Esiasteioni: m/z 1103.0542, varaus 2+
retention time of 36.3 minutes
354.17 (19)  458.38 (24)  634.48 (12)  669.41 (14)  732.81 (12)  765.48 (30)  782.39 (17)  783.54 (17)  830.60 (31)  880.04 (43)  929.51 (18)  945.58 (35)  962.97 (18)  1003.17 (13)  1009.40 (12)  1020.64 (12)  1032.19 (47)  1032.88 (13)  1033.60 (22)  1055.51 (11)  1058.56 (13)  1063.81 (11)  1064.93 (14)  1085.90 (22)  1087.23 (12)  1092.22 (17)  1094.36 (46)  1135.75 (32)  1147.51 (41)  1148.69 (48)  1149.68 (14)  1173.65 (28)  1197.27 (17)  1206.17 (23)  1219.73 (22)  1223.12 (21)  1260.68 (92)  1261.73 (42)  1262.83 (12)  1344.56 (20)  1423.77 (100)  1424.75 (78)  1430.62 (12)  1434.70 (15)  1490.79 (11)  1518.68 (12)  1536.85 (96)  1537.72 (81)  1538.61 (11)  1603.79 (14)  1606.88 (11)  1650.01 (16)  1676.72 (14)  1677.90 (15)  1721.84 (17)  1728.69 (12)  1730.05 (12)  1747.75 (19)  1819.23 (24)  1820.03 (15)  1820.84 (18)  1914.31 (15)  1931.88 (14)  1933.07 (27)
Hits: {"EGANLAILYLDSDDDAAAIVR": "secure, 99%"}
Chemical formula: C95H153N25O35
Bonds covered: 11 of 20
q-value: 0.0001
Observed mass: 2204.094 Da
Ion assignments: 1423.77 [y13], 1536.85 [y14], 1260.68 [y12], 1537.72 [y14+i], 1424.75 [y13+i], 1094.36 [precursor-H2O^2], 1261.73 [y12+i], 1147.51 [y11], 945.58 [b9 or y9], 830.60 [y8], 765.48 [b8-NH3], 1173.65 [b11], 458.38 [y4], 1747.75 [b17], 354.17 [b4-H2O], 782.39 [b8], 1650.01 [y15], 1677.90 [b16+i], 1931.88 [b19], 669.41 [b7], 1676.72 [b16], 1058.56 [b10], 1490.79 [b14]

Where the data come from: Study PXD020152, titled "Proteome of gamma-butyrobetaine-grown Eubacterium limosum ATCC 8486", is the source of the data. The origin of the sample is Eubacterium limosum. Cells lysed (RIPA, urea/thiourea), TCA precipitated, reduced, alkylated, trypsin digested; online 2D LC (high-pH C18 in 8 fractions, then low-pH C18) on Orbitrap Fusion, data-dependent MS/MS. Experimental condition: strain: ATCC 8486; genome: CP019962.1; material: cells; treatment: gamma-butyrobetaine as growth substrate; dose: 50 mM; medium: defined anaerobic low salt medium. Proteolytic enzyme: trypsin. The instrument used was Orbitrap Fusion. MS2 resolution: low (0.5 m/z tolerance).